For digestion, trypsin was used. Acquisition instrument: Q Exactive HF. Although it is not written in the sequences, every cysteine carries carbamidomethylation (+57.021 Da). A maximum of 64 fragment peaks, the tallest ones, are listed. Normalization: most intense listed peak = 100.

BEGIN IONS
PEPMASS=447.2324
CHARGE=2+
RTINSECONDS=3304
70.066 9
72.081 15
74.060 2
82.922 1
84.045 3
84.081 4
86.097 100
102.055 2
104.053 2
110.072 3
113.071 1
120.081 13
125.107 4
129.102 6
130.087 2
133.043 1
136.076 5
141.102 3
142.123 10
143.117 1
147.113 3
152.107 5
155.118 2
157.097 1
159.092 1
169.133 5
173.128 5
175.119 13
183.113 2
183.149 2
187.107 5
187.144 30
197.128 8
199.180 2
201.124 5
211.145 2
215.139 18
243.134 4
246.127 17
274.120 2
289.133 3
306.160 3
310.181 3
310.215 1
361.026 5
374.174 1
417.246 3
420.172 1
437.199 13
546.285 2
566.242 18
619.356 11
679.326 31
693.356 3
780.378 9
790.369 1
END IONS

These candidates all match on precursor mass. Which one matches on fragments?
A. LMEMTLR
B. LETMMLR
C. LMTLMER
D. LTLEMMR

LTLEMMR, listed as D.

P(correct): 99%
Assignments:
175.119	y1
306.160	y2
437.199	y3
566.242	y4
679.326	y5
780.378	y6
215.139	b2
289.133	y2-NH3
420.172	y3-NH3
197.128	b2-H2O
310.215	b3-H2O
187.144	a2
243.134	int. LE
374.174	int. LEM
74.060	imm. T
84.045	imm. E-H2O
86.097	imm. L/I
102.055	imm. E
104.053	imm. M